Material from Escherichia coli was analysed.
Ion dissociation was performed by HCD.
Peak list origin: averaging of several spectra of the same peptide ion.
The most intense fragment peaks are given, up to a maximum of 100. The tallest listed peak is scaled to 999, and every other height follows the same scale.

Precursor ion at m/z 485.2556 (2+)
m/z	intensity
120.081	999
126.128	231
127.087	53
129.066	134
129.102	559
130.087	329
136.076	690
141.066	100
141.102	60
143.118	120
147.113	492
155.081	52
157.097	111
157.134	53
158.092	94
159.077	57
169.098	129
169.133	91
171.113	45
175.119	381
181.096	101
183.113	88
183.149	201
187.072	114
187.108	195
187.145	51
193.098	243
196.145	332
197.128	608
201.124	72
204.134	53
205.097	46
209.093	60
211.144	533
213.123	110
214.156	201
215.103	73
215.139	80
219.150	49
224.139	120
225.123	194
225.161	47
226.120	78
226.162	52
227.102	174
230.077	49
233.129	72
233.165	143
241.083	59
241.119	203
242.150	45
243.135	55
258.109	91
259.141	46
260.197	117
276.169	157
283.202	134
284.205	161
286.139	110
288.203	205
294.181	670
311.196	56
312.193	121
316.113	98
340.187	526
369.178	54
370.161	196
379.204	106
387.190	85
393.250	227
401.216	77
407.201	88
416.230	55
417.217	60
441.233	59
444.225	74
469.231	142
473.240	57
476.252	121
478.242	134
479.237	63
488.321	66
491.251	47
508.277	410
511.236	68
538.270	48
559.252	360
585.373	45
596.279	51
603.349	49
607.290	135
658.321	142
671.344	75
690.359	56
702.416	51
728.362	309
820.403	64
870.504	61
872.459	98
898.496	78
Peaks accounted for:
- y1 +K, 147.113
- y2 +F, 294.181
- y3 +V, 393.250
- y4 +N[Deamidated], 508.277
- y5 +Y, 671.344
- y6 +G, 728.362
- b2 +QL, 242.150
- y1-H2O, 129.102
- y1-NH3, 130.087
- y2-H2O, 276.169
- y4-NH3, 491.251
- b2-H2O, 224.139
- b2-NH3, 225.123
- b4-H2O, 444.225
- b5-H2O, 559.252
- b6-H2O, 658.321
- a2, 214.156
- parent-H2O++, 476.252
- imm. F, 120.081
- imm. Y, 136.076
Best candidate: QLGYN[Deamidated]VFK
Chance of being right: 99%
Also possible: none
Formula: C46H68N10O13 | Monoisotopic mass: 968.4967 Da | Matched intensity: 40% | Backbone bonds with an ion: 6 of 7 | Protein: Glutaminase 1 (glsA1, P77454) | Position in protein: 302-309 | Taxon: Escherichia coli